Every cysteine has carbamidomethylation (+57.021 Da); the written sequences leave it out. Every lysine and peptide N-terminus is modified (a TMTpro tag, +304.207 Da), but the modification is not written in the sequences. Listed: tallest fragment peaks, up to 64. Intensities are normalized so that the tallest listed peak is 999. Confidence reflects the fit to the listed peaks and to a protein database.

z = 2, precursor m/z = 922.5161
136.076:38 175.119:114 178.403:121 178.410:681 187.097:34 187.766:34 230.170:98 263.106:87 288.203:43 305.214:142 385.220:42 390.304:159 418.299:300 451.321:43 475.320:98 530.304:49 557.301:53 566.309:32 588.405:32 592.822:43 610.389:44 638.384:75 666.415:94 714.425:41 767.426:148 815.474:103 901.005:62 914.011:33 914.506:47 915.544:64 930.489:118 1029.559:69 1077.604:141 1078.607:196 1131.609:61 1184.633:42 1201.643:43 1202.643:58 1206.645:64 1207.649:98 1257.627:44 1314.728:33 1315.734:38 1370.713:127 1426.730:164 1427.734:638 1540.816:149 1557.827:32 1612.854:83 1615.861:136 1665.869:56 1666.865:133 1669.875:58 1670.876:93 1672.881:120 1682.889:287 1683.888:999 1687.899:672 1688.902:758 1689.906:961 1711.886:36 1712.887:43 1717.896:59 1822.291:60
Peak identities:
175.119 → y1+ +R
288.203 → y2+ +L
530.304 → y4+ +QN
714.425 → y6+ +AL
815.474 → y7+ +T
1077.604 → y9+ +YV
1206.645 → y10+ +E
1426.730 → y12+ +GY
418.299 → b1+ +L
475.320 → b2+ +G
638.384 → b3+ +Y
767.426 → b4+ +E
930.489 → b5+ +Y
1029.559 → b6+ +V
1201.643 → b8+ +TA
1314.728 → b9+ +L
385.220 → y3-NH3+
390.304 → a1+
610.389 → a3+
136.076 → immonium Y
305.214 → tag ion
1202.643 → b8+ 13C
1315.734 → b9+ 13C
Proposed peptide: LGYEYVTALQNLR, probability 0.99
Elemental formula: C78[13C]7H135N19[15N]2O24
Error: +0.7 ppm
Explained intensity: 22%
Cleavages seen: 11 of 12
Protein match: Serotransferrin (TF, Q29443)
Residues: 338-350
Species: Bos taurus
Precursor neutral mass: 1843.018 Da
Cleavage: one end was not made by the enzyme
Order not shown by the fragments: Q10-N11

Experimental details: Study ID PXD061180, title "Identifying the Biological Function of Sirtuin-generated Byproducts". The sample originates from Homo sapiens. Sample conditions: strain: HCT116; material: cell lysate; extract: soluble fraction after 48-58 °C heat gradient; multiplexed treatments: water control, O-acetyl-ADP-ribose, ADP-ribose, nicotinamide, NAD, AMP (1 mM each). The proteins had been digested by trypsin. Mass spectrometer Orbitrap Fusion Lumos, fragmentation HCD.